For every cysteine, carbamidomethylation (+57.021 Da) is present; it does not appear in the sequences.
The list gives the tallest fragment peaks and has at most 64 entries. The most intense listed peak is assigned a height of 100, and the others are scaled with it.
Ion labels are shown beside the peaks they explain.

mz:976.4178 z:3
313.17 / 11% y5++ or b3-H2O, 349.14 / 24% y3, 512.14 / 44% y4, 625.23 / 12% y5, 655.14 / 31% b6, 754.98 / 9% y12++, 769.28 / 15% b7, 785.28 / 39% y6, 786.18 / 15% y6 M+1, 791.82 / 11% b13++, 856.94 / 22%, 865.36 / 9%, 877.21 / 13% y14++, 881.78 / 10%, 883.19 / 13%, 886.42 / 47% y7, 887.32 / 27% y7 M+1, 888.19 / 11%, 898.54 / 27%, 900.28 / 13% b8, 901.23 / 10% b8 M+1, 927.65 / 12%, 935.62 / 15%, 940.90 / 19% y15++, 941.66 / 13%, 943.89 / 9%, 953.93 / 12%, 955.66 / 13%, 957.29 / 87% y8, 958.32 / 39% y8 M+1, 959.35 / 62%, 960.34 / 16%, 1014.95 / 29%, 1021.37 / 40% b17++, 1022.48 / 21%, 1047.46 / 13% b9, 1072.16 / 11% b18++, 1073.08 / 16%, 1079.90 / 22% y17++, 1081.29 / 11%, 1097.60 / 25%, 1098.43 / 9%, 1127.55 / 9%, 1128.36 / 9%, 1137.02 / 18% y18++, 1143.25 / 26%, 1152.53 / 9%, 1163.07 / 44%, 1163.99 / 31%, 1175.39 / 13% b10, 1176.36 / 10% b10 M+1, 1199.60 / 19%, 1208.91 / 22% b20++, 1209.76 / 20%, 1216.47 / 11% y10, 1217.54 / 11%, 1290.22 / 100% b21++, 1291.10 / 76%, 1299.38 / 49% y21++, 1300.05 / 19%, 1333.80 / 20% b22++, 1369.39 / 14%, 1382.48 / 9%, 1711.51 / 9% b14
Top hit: GCLPNLNMFQDEYECVATCIYSSR (confidence 0.99)
Modified residues: only the fixed ones | Chemical formula: C123H187N33O42S4 | Calculated monoisotopic mass: 2926.2394 Da | Share of listed intensity explained: 55% | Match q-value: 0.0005 | Precursor neutral mass: 2926.232 Da

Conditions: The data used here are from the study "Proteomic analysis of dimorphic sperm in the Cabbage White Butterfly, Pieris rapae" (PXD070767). The sample was prepared from Pieris rapae rapae. Protein cleavage by trypsin. Spectra were acquired by CID fragmentation; the instrument was Orbitrap Fusion Lumos. Fragment tolerance: 0.5 m/z.